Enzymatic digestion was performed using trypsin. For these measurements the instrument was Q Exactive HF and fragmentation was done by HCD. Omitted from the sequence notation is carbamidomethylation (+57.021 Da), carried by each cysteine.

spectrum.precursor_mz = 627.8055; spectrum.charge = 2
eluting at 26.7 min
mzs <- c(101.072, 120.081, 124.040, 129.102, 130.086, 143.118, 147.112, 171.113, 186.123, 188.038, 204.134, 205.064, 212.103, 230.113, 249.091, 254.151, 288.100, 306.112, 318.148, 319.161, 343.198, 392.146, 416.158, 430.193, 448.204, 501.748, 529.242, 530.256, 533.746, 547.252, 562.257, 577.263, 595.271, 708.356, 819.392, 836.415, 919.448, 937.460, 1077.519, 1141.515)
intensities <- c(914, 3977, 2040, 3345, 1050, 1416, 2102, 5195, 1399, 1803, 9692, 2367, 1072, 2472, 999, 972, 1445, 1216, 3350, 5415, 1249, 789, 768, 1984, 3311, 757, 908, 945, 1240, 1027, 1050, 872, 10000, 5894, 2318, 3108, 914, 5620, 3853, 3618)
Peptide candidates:
  IGM(ox)TQIFEDGK - 99%
Chemical formula: C54H87N13O19S | Calculated mass: 1253.5962 Da | Precursor error: +0.2 ppm | Matched intensity: 94% | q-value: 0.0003 | Order taken from the database: none
Fragment ions:
y1+: 147.112
y2+: 204.134
y3+: 319.161
y4+: 448.204
y5+: 595.271
y6+: 708.356
y7+: 836.415
y8+: 937.460
y10+: 1141.515
b2+: 171.113
b3+: 318.148
b5+: 547.252
y1-H2O+: 129.102
y1-NH3+: 130.086
y2-H2O+: 186.123
y4-H2O+: 430.193
y5-H2O+: 577.263
y7-NH3+: 819.392
y8-H2O+: 919.448
y9-H2O++: 533.746
y10-CH4SO+: 1077.519
y10-H2O++: 562.257
b3-CH4SO+: 254.151
b5-H2O+: 529.242
a2+: 143.118
internal-GM(ox): 205.064
internal-TQ-H2O: 212.103
internal-TQ: 230.113
internal-M(ox)T: 249.091
internal-GM(ox)T-H2O: 288.100
internal-GM(ox)T: 306.112
internal-TQI: 343.198
internal-FED: 392.146
Imm-Q: 101.072
Imm-F: 120.081